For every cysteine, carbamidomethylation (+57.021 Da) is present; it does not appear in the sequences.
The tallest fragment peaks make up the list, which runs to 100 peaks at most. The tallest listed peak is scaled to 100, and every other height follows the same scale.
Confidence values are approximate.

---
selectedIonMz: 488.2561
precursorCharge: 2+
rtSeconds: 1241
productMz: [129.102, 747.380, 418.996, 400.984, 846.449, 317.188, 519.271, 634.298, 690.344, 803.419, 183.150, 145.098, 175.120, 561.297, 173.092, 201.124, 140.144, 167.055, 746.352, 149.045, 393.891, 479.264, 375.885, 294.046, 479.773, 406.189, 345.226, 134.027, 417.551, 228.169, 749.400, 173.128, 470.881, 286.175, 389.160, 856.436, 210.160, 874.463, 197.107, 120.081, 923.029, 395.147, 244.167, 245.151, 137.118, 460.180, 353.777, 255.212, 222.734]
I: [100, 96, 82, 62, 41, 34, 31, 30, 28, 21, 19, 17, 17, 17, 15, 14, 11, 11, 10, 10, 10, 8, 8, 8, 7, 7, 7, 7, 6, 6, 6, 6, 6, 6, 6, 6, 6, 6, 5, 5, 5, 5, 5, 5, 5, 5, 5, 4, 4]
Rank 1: TALESEGLR
Confidence: 90%
Alternatives: n/a
Modified residues: none; Calculated mass: 974.5033 Da; Error: -5.8 ppm; Intensity explained: 16%; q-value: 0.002; Measured neutral mass: 974.498 Da; Order not shown by the fragments: S5-E6, G7-L8
Assignments:
145.098,a2
173.092,b2
175.120,y1
286.175,b3
345.226,y3
561.297,y5
690.344,y6
803.419,y7
856.436,y8-H2O
874.463,y8

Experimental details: Digestion: trypsin. MS instrument: LTQ Orbitrap Elite | fragmentation: HCD.